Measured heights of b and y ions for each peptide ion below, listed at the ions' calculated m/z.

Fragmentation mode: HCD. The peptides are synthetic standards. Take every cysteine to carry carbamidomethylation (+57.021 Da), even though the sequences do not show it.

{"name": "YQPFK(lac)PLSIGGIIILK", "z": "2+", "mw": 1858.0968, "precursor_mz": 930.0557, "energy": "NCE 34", "msms": [[147.113,306,"y1"],[260.197,271,"y2"],[292.129,232,"b2"],[373.281,130,"y3"],[486.365,89,"y4"],[662.434,111,"y12 2+"],[713.492,133,"y7"],[826.576,109,"y8"],[1123.745,1000,"y11"],[1323.861,114,"y12"],[1567.982,179,"y14"]]}

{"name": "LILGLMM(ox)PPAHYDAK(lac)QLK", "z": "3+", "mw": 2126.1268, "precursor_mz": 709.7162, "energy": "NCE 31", "msms": [[147.113,304,"y1"],[227.175,957,"b2"],[260.197,189,"y2"],[340.259,69,"b3"],[388.255,47,"y3"],[397.281,79,"b4"],[469.253,75,"y7 2+"],[510.365,2,"b5"],[537.783,45,"y8 2+"],[573.301,85,"y9 2+"],[588.372,13,"y4"],[621.828,74,"y10 2+"],[659.409,140,"y5"],[670.354,1000,"y11 2+"],[734.870,17,"b13 2+"],[743.872,136,"y12 2+"],[774.436,62,"y6"],[788.441,7,"b7"],[809.392,114,"y13 2+"],[865.934,77,"y14 2+"],[885.494,4,"b8"],[894.445,323,"y15 2+"],[934.476,5,"b16 2+"],[937.499,160,"y7"],[950.987,191,"y16 2+"],[1053.583,41,"b10"],[1074.558,111,"y8"],[1145.595,40,"y9"],[1242.648,129,"y10"],[1339.700,395,"y11"],[1468.733,5,"b13"],[1486.736,22,"y12"],[1539.770,8,"b14"],[1617.776,11,"y13"],[1730.860,7,"y14"]]}

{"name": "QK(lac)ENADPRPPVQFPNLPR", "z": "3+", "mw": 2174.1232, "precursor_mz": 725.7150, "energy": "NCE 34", "msms": [[175.119,55,"y1"],[272.172,12,"y2"],[298.679,7,"y5 2+"],[329.182,49,"b2"],[458.225,20,"b3"],[582.830,41,"y10 2+"],[596.352,31,"y5"],[709.407,1000,"y12 2+"],[743.420,10,"y6"],[758.332,10,"b6"],[859.460,28,"y15 2+"],[871.478,14,"y7"],[923.982,59,"y16 2+"],[1024.040,7,"y17 2+"],[1067.600,11,"y9"],[1164.652,107,"y10"]]}

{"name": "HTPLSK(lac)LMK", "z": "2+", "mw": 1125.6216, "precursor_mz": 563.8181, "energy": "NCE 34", "msms": [[147.113,139,"y1"],[239.114,780,"b2"],[278.153,112,"y2"],[391.237,56,"y3"],[444.765,36,"y7 2+"],[449.251,20,"b4"],[495.289,7,"y8 2+"],[591.353,45,"y4"],[678.385,141,"y5"],[736.399,33,"b6"],[791.470,68,"y6"],[849.483,34,"b7"],[888.522,1000,"y7"],[980.523,24,"b8"],[989.570,152,"y8"]]}

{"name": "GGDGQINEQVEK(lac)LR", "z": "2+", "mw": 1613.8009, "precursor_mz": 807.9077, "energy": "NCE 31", "msms": [[115.050,9,"b2"],[175.119,1000,"y1"],[230.077,36,"b3"],[287.099,44,"b4"],[288.203,67,"y2"],[415.157,199,"b5"],[487.269,3,"y7 2+"],[488.319,99,"y3"],[544.291,357,"y8 2+"],[617.362,185,"y4"],[693.373,9,"y11 2+"],[716.430,26,"y5"],[844.489,75,"y6"],[973.531,33,"y7"],[1087.574,339,"y8"],[1200.658,168,"y9"],[1328.717,19,"y10"]]}

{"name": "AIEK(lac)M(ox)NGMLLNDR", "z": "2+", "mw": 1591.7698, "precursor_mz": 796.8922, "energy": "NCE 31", "msms": [[175.119,477,"y1"],[185.128,617,"b2"],[290.146,192,"y2"],[314.171,148,"b3"],[404.189,739,"y3"],[514.287,244,"b4"],[517.273,754,"y4"],[630.357,619,"y5"],[640.310,195,"y10 2+"],[652.323,10,"b11 2+"],[661.323,59,"b5"],[704.832,21,"y11 2+"],[761.397,301,"y6"],[775.365,50,"b6"],[818.419,528,"y7"],[832.387,62,"b7"],[932.462,1000,"y8"],[963.427,43,"b8"],[1076.511,12,"b9"],[1079.497,534,"y9"],[1189.596,4,"b10"],[1279.613,221,"y10"],[1408.656,178,"y11"],[1418.665,6,"b12"]]}

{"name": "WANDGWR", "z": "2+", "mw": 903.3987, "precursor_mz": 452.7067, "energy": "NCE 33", "msms": [[175.119,607,"y1"],[258.124,90,"b2"],[361.198,53,"y2"],[418.220,891,"y3"],[533.247,187,"y4"],[647.290,642,"y5"],[718.327,1000,"y6"]]}